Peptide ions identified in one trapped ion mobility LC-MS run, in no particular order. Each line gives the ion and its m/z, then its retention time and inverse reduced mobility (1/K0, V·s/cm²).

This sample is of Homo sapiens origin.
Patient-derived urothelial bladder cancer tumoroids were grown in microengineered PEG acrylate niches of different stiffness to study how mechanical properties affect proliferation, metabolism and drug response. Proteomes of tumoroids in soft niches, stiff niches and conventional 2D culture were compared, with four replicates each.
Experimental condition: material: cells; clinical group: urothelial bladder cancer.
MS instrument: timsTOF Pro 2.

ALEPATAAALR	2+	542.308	19.1	0.816
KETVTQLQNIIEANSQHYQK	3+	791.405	26.6	1.010
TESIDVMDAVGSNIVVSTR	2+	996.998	35.6	1.146
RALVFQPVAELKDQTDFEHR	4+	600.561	28.3	0.860
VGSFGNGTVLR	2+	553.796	20.0	0.845
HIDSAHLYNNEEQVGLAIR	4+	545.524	22.1	0.837
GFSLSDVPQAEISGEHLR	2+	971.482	31.0	1.152
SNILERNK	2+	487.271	7.3	0.793
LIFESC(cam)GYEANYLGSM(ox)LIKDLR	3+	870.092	41.0	0.965
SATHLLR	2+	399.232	8.4	0.758